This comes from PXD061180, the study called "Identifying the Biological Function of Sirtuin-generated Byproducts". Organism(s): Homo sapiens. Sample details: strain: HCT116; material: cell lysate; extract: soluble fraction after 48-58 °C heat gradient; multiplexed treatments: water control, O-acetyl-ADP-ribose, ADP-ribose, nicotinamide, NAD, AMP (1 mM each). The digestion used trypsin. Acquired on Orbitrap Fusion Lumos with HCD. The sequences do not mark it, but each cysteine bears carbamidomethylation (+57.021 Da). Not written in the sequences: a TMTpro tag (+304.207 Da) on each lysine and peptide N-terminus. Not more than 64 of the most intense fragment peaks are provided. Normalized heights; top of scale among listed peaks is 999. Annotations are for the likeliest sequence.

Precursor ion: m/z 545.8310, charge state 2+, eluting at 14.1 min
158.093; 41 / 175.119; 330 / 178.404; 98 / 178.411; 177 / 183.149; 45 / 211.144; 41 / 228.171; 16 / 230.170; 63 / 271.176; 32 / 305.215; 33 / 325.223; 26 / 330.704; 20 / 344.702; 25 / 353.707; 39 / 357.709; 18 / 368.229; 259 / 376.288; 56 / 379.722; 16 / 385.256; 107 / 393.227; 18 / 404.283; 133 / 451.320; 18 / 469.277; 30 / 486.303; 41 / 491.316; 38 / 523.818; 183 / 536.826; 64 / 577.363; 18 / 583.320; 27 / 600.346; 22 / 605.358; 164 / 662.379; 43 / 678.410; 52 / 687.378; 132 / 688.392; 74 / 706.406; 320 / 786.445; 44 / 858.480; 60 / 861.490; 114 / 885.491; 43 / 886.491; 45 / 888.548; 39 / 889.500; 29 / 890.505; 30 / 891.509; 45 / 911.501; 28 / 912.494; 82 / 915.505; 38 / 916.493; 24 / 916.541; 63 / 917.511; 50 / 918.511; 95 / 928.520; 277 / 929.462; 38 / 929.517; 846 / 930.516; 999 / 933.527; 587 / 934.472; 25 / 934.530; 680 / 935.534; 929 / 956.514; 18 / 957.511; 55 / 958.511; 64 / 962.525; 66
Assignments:
- 175.119: y1
- 385.256: y3
- 486.303: y4
- 600.346: y5
- 687.378: y6
- 404.283: b1
- 491.316: b2
- 605.358: b3
- 706.406: b4
- 916.541: b6
- 158.093: y1-NH3
- 271.176: y2-NH3
- 368.229: y3-NH3
- 469.277: y4-NH3
- 583.320: y5-NH3
- 688.392: b4-H2O
- 376.288: a1
- 577.363: a3
- 678.410: a4
- 888.548: a6
- 536.826: precursor-H2O²⁺
- 305.215: cleaved tag
Ranked matches:
1. VSNTPLR	99%
Modifications: only the fixed ones
Molecular formula: C41[13C]7H84N12[15N]2O14
Explained intensity: 25%